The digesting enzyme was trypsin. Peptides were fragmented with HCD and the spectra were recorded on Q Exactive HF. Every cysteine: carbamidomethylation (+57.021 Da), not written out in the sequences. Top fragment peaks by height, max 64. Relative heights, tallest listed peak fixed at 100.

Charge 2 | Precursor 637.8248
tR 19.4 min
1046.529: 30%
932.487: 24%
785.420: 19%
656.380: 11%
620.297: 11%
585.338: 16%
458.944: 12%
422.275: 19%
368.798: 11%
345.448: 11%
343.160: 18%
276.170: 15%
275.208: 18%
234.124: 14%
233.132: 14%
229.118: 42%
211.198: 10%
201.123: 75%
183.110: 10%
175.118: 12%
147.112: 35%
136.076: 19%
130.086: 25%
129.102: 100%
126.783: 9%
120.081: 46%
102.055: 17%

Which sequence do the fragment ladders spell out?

Converting the precursor at m/z 637.8248 (2+) to neutral mass gives 1273.635 Da.

Here is the y series, read from the C-terminus and starting from water plus a proton (19.018):
y1 147.112: +128.094 = K
y2 275.208: +128.096 = K
y3 422.275: +147.067 = F
y4 585.338: +163.063 = Y
y5 656.380: +71.042 = A
y6 785.420: +129.040 = E
y7 932.487: +147.067 = F
y8 1046.529: +114.042 = N
From: last y ion; to: whole peptide (MH+); difference: 228.11 = a gap that could be D + L/I, or E + V

b ladder as read from the N-terminus, with a proton (1.007) as the base:
b2 229.118: +228.111 = a gap that could be D + L/I, or E + V, or M + P
b3 343.160: +114.042 = N

Sequence with mass gaps: [228.111]NFEAYFKK.

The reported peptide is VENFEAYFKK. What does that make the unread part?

VE weighs 228.111, for the gap of 228.111.
Its calculated mass is 1273.634 Da, and the precursor gives 1273.635.

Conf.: 99%
Labelled peaks: 147.112 (y1) | 275.208 (y2) | 422.275 (y3) | 585.338 (y4) | 656.380 (y5) | 785.420 (y6) | 932.487 (y7) | 1046.529 (y8) | 229.118 (b2) | 343.160 (b3) | 129.102 (y1-H2O) | 130.086 (y1-NH3) | 201.123 (a2) | 276.170 (internal FK) | 102.055 (Imm-E) | 120.081 (Imm-F) | 136.076 (Imm-Y)